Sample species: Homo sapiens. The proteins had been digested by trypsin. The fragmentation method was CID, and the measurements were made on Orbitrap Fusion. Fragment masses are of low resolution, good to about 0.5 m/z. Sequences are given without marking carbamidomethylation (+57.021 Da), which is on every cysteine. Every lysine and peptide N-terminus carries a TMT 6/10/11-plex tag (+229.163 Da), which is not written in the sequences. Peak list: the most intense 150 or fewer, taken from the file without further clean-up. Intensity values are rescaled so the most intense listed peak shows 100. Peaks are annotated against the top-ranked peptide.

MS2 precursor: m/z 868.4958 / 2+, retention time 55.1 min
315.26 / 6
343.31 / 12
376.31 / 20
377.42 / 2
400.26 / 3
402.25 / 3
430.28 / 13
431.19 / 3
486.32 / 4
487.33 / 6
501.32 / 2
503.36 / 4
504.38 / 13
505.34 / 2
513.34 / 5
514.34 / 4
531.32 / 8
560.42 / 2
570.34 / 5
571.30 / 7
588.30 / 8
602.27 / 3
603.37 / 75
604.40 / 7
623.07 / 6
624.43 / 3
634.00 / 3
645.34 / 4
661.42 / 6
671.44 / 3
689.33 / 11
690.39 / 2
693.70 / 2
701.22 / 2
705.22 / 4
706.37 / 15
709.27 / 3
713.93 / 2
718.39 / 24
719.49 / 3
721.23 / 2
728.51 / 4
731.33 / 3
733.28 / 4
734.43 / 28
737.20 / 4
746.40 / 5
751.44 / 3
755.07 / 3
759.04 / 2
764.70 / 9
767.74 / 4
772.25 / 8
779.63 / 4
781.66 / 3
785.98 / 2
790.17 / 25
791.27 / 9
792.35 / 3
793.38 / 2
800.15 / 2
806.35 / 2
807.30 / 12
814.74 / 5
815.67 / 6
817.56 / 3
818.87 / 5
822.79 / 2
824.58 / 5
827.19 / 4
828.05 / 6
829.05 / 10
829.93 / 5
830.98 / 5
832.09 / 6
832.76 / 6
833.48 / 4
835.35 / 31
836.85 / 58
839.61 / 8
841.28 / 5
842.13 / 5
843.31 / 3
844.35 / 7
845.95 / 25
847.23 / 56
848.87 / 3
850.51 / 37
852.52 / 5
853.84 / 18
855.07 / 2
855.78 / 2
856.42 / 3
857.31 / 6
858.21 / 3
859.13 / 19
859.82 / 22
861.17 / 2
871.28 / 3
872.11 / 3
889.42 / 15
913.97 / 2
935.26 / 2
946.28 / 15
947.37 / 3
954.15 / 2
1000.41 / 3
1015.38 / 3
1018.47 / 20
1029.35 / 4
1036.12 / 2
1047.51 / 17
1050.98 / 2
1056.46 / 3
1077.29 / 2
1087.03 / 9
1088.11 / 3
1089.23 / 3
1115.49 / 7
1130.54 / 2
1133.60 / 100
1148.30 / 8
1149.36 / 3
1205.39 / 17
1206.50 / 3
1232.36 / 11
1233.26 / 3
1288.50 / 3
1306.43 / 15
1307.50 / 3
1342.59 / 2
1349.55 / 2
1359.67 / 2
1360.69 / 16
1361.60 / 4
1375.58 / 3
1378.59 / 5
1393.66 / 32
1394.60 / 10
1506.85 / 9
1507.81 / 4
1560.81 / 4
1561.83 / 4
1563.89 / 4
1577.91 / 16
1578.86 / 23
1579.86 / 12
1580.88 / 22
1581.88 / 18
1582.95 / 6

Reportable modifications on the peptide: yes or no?
No modification to report.

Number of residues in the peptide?
It has 12 residues.

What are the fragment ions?
| m/z | ion |
|---|---|
| 315.26 | a(1) |
| 343.31 | b(1) |
| 376.31 | y(1) |
| 377.42 | y(1) M+1 |
| 402.25 | a(2) |
| 430.28 | b(2) |
| 431.19 | b(2) M+1 |
| 504.38 | y(2) |
| 505.34 | y(2) M+1 |
| 513.34 | b(3)-H2O |
| 531.32 | b(3) |
| 570.34 | b(4)-H2O |
| 588.30 | b(4) |
| 603.37 | y(3) |
| 604.40 | y(3) M+1 |
| 661.42 | a(5) |
| 689.33 | b(5) |
| 690.39 | b(5) M+1 |
| 718.39 | y(4) |
| 719.49 | y(4) M+1 |
| 790.17 | b(6) |
| 791.27 | b(6) M+1 |
| 847.23 | y(5) |
| 889.42 | b(7) |
| 946.28 | y(6) |
| 947.37 | y(6) M+1 |
| 1000.41 | b(8)-H2O |
| 1018.47 | b(8) |
| 1047.51 | y(7) |
| 1115.49 | b(9)-H2O |
| 1130.54 | y(8)-H2O |
| 1133.60 | b(9) |
| 1205.39 | y(9) |
| 1206.50 | y(9) M+1 |
| 1232.36 | b(10) |
| 1233.26 | b(10) M+1 |
| 1306.43 | y(10) |
| 1307.50 | y(10) M+1 |
| 1342.59 | b(11)-H2O |
| 1360.69 | b(11) |
| 1361.60 | b(11) M+1 |
| 1393.66 | y(11) |
| 1394.60 | y(11) M+1 |

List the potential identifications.
- LSTGTTVEDVQK (confidence 99%)